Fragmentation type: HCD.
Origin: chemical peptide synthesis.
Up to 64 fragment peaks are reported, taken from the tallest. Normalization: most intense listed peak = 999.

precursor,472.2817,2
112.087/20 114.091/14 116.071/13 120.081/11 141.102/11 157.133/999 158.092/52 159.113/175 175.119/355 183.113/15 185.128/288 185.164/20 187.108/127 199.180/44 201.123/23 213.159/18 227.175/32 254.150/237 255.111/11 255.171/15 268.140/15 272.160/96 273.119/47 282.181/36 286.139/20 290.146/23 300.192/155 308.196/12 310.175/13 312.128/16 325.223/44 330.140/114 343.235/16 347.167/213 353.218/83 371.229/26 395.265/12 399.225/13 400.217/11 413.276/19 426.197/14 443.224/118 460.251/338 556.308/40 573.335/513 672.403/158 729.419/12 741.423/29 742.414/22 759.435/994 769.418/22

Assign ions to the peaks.
y1 at 175.119 | y2 at 290.146 | y3 at 347.167 | y4 at 460.251 | y5 at 573.335 | y6 at 672.403 | y7 at 759.435 | b2 at 185.128 | b3 at 272.160 | b4 at 371.229 | y1-NH3 at 158.092 | y2-NH3 at 273.119 | y3-NH3 at 330.140 | y4-NH3 at 443.224 | y5-NH3 at 556.308 | y7-H2O at 741.423 | y7-NH3 at 742.414 | b3-H2O at 254.150 | b4-H2O at 353.218 | a2 at 157.133 | a4 at 343.235 | internal-SV-CO at 159.113 | internal-IS-H2O at 183.113 | internal-VI-CO at 185.164 | internal-SV at 187.108 | internal-IL-CO at 199.180 | internal-IS at 201.123 | internal-VI at 213.159 | internal-IL at 227.175 | internal-ISV-H2O at 282.181 | internal-LGD at 286.139 | internal-ISV at 300.192 | internal-ILGD at 399.225 | internal-ISVI at 413.276 | R-NH3 immonium at 112.087

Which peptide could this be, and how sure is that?
AISVILGDR
Est. probability: 99%

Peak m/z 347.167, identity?
The ion y3 gives the peak at m/z 347.167; it corresponds to the last 3 residues (GDR), charge 1+.

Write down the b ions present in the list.
b2, b3 and b4.

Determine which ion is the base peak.
The peak at m/z 157.133 is assigned to a2, which represents the first 2 residues (AI), charge 1+, minus CO.